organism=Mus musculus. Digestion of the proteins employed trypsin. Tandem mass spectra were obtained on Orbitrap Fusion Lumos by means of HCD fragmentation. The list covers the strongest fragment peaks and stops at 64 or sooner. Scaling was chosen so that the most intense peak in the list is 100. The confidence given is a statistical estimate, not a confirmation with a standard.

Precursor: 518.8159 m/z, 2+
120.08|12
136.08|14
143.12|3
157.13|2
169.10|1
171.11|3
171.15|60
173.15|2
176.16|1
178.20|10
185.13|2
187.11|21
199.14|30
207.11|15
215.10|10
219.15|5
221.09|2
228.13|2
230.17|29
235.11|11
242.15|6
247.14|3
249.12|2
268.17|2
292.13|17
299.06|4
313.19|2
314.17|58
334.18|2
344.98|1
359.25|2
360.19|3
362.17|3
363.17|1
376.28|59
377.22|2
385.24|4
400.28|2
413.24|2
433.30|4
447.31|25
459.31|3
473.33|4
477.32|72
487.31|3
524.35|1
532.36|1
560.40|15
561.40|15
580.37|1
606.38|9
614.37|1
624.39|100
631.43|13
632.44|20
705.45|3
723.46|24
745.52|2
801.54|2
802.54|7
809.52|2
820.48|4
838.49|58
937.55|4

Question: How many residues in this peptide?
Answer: Its length is 7 residues.

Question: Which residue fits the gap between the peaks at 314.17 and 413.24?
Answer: Measured gap 99.07 versus residue mass 99.07: a match to valine (V).

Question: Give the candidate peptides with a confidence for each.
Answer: VVDVFTK[+229.1629]
Confidence in the match: near certain, 99%
Competing matches: none in contention

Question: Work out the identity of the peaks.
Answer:
- 376.28: y1 +K[+229.1629]
- 477.32: y2 +T
- 624.39: y3 +F
- 723.46: y4 +V
- 838.49: y5 +D
- 937.55: y6 +V
- 199.14: b2 +VV
- 314.17: b3 +D
- 413.24: b4 +V
- 359.25: y1-17
- 459.31: y2-18
- 606.38: y3-18
- 705.45: y4-18
- 820.48: y5-18
- 171.15: a2
- 385.24: a4
- 187.11: int. VD-28
- 215.10: int. VD
- 219.15: int. VF-28
- 247.14: int. VF
- 249.12: int. FT
- 362.17: int. DVF
- 120.08: immonium F
- 230.17: tag ion